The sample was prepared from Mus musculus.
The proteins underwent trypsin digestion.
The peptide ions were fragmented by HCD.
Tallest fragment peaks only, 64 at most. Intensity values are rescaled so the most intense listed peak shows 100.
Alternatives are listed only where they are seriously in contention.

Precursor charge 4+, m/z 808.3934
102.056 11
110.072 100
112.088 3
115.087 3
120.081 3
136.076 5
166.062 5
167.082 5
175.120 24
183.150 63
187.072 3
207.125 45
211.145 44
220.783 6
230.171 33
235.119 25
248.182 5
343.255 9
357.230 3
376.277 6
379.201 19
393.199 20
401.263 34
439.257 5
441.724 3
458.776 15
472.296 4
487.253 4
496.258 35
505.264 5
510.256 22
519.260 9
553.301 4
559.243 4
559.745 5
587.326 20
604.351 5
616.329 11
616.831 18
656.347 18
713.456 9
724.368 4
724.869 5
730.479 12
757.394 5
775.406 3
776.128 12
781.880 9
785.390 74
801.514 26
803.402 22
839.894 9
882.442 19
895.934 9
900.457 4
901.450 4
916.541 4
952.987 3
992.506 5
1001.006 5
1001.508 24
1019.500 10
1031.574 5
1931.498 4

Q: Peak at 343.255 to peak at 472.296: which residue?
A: The distance between the peaks is 129.041, which fits the residue mass of glutamate (E), 129.043.

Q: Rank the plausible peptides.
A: (+229.16)-IEDS(+79.97)EPHIPLIDDTDAEDDAPTK(+229.16)R
Estimated probability: 99%

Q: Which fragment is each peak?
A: 175.120 is y1 | 730.479 is y4 | 801.514 is y5 | 401.263 is y5²⁺ | 916.541 is y6 | 458.776 is y6²⁺ | 1031.574 is y7 | 616.329 is y9²⁺ | 724.368 is y11²⁺ | 781.880 is y12²⁺ | 895.934 is y14²⁺ | 1001.006 is y16²⁺ | 343.255 is b1 | 472.296 is b2 | 587.326 is b3 | 559.243 is b7²⁺ | 713.456 is y4-NH3 | 357.230 is y4-NH3²⁺ | 656.347 is b4-H3PO4 | 785.390 is b5-H3PO4 | 882.442 is b6-H3PO4 | 510.256 is b7-H3PO4²⁺ | 183.150 is internal IP-CO | 187.072 is internal DA | 207.125 is internal PH-CO | 211.145 is internal IP | 235.119 is internal PH | 439.257 is internal PLID | 102.056 is immonium E | 110.072 is immonium H | 112.088 is immonium R-NH3 | 230.171 is intact tag | 559.745 is b7²⁺ M+1 | 724.869 is y11²⁺ M+1